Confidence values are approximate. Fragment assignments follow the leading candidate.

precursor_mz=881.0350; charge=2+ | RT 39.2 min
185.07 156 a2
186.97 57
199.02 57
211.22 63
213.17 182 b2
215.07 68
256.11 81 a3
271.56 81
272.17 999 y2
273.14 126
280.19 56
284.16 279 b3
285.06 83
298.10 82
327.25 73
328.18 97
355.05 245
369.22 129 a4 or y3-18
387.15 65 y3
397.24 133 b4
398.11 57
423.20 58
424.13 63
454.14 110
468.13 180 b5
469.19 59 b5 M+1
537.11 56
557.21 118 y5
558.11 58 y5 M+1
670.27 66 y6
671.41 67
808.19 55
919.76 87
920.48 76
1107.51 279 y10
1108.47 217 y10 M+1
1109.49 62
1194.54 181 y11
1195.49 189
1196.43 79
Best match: VLALAVSPLNLLGIDPR
Reliability: 0.99
Mods: none | Calculated mass: 1760.0560 Da | Species: Drosophila melanogaster | Observed mass: 1760.055 Da | Stretches of unproven order: V1-L2, P8-L11, G13-I14, P16-R17

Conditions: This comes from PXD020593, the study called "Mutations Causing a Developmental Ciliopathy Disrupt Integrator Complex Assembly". Species in the dataset: Drosophila melanogaster and Homo sapiens. The study identifies INTS13 germline variants in families with an oral-facial-digital ciliopathy and tests how they affect Integrator complex assembly. These runs are affinity pull-downs from nuclear extracts of S2 cells expressing tagged wild-type INTS13, the two patient-derived INTS13 variants, or INTS15, compared with control pull-downs, to identify co-purifying Integrator subunits. Sample conditions: strain: S2. For digestion, trypsin was used. The instrument used was Orbitrap Fusion. Fragment masses are of low resolution, good to about 0.5 m/z.